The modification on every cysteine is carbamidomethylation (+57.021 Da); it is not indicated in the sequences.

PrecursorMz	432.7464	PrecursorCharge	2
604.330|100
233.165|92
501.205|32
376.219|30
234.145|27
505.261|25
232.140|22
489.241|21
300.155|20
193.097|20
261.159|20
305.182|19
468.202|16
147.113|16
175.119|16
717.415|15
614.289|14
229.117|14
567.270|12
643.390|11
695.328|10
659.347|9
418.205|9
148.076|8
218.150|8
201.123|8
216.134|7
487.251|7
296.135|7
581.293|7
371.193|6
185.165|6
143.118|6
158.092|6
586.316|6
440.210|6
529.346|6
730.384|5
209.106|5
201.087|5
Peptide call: FIVEAASK
Estimated confidence: probable
Also possible: FLVEASAK [unlikely]
Different peptides fit this precursor.
PTMs: none
Theoretical neutral mass: 863.4753 Da
Error: +3.4 ppm
Bond coverage: 7 of 7
Precursor neutral mass: 863.478 Da
Residues the ladder does not order: none
Peak identities for the leading candidate:
- 604.33: y6
- 233.17: a2
- 376.22: y4
- 234.15: y2
- 505.26: y5
- 300.16: int(VEA)
- 261.16: b2
- 305.18: y3
- 147.11: y1
- 717.42: y7
- 229.12: int(VE)
- 201.12: int(VE-CO)
- 216.13: y2-H2O
- 487.25: y5-H2O
- 371.19: int(VEAA)
- 586.32: y6-H2O
- 201.09: int(EA)

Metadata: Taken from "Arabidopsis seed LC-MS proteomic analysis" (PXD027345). The sample was prepared from Arabidopsis thaliana. Experimental condition: strain: Columbia-0; material: germinating seeds; genotype: wild type; extract: total protein, chloroform/methanol precipitation, tryptic digest. Proteins were cut into peptides with trypsin. Instrument: Q Exactive HF; fragmentation: HCD.